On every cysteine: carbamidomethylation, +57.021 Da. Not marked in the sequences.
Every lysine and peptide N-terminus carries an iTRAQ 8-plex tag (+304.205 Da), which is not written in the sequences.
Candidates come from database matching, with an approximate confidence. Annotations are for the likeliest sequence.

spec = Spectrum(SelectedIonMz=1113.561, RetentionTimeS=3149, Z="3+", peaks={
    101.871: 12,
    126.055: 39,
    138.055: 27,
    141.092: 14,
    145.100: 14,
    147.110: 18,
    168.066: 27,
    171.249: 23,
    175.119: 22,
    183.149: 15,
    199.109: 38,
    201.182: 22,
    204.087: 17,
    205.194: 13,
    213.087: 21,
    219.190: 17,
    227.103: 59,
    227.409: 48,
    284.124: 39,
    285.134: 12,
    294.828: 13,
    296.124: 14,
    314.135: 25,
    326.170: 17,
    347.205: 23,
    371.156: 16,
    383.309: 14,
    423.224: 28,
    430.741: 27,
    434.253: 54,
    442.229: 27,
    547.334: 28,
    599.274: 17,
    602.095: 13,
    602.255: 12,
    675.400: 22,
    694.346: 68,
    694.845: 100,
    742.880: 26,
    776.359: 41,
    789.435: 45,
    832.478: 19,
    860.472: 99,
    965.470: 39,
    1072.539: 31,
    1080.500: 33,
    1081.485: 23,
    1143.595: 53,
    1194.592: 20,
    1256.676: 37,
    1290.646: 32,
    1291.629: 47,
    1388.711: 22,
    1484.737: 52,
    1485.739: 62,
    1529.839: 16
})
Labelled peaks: 175.119 [y1], 347.205 [y3], 965.470 [y8], 1080.500 [y9], 1290.646 [y11], 694.346 [y12++], 1484.737 [y13], 742.880 [y13++], 434.253 [b1], 547.334 [b2], 675.400 [b3], 789.435 [b4], 860.472 [b5], 1072.539 [b7], 1143.595 [b8], 1256.676 [b9], 776.359 [y6-NH3], 832.478 [a5], 199.109 [int. PE-CO], 213.087 [int. PD], 227.103 [int. PE], 284.124 [int. APD], 296.124 [int. PES-H2O], 314.135 [int. PES], 326.170 [int. VEP], 371.156 [int. PESG], 423.224 [int. VEPP], 694.845 [y12++ isotope], 1485.739 [y13 isotope]
Matches: {"ELQNAPDAIPESGVEPPPLDTAW[Dioxidation]VEATR": "strong, 85%"}
Molecular formula: C139[13C]7H228N37[15N]O51 | Theoretical neutral mass: 3337.6621 Da | Explained intensity: 67% | Order not shown by the fragments: P6-D7, P10-E15, P18-L19, T21-E25, A26-T27

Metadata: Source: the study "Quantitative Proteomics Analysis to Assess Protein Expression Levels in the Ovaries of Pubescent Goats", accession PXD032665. The sample derives from Capra hircus. Enzymatic digestion was performed using trypsin. The data come from Q Exactive HF.